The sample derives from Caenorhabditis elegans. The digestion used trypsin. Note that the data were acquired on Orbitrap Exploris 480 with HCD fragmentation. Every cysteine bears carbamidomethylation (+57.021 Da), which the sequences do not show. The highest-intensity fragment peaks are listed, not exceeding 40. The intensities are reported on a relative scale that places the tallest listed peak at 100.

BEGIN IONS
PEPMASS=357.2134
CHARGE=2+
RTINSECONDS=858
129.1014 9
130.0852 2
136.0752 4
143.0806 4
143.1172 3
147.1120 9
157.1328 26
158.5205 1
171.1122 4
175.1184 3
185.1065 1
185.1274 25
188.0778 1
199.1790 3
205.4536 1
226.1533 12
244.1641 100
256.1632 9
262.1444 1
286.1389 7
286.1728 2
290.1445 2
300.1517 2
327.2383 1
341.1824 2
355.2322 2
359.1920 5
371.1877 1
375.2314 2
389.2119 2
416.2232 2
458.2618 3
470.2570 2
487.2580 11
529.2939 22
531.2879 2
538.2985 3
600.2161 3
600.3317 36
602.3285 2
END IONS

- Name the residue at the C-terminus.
  K = lysine.

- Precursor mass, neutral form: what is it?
  The calculation (m/z − 1.00728) × 2 returns 712.412 Da.

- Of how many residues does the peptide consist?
  The peptide is 7 residues long.

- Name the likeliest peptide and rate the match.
  IAAVDPK
Certainty: 99%

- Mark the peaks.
  y1 (147.1120), y2 (244.1641), y3 (359.1920), y4 (458.2618), y5 (529.2939), y6 (600.3317), b2 (185.1274), b3 (256.1632), b4 (355.2322), b5 (470.2570), y1-H2O (129.1014), y1-NH3 (130.0852), y2-H2O (226.1533), y3-H2O (341.1824), a2 (157.1328), a4 (327.2383), int. AA (143.0806), int. AV-CO (143.1172), int. AV (171.1122), int. AVD (286.1389)